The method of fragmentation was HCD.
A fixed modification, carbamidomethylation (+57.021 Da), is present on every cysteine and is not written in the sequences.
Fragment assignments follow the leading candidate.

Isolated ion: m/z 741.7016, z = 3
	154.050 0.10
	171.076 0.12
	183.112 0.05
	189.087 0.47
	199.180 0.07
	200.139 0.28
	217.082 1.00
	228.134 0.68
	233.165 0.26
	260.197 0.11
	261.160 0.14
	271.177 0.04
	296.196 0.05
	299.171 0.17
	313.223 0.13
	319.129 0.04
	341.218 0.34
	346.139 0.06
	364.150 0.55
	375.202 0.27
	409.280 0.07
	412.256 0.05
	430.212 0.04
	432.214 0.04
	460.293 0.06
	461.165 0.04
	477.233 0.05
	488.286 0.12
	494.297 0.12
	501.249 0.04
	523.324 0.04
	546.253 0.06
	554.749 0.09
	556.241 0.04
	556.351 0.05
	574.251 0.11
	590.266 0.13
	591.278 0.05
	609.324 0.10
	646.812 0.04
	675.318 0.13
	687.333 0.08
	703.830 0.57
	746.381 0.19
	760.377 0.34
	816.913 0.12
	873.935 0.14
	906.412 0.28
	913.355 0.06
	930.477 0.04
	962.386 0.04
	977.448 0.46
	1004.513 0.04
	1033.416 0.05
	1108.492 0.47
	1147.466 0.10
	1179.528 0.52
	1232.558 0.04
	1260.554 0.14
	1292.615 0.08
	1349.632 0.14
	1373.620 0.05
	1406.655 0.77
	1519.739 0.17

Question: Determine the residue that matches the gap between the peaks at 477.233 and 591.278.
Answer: The step is 114.045; asparagine (N) has residue mass 114.043 and matches it.

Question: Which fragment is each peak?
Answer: 260.197 = y2 +LK; 494.297 = y4 +SF; 609.324 = y5 +D; 746.381 = y6 +H; 906.412 = y7 +C; 977.448 = y8 +A; 1108.492 = y9 +M; 554.749 = y9^2; 1179.528 = y10 +A; 590.266 = y10^2; 1292.615 = y11 +L; 646.812 = y11^2; 1349.632 = y12 +G; 675.318 = y12^2; 1406.655 = y13 +G; 703.830 = y13^2; 1519.739 = y14 +I; 760.377 = y14^2; 816.913 = y15^2 +L; 873.935 = y16^2 +N; 930.477 = y17^2 +L; 217.082 = b2 +SE; 364.150 = b3 +F; 477.233 = b4 +L; 591.278 = b5 +N; 346.139 = b3-H2O; 574.251 = b5-NH3; 687.333 = b6-NH3; 189.087 = a2; 200.139 = internal-LN-CO; 228.134 = internal-LN; 233.165 = internal-FL-CO; 261.160 = internal-FL; 299.171 = internal-GGLA; 341.218 = internal-LNL; 375.202 = internal-FLN; 488.286 = internal-FLNL

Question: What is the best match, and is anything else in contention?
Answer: SEFLNLIGGLAMACHDSFLK [0.99]

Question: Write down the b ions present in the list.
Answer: b2, b3, b4 and b5.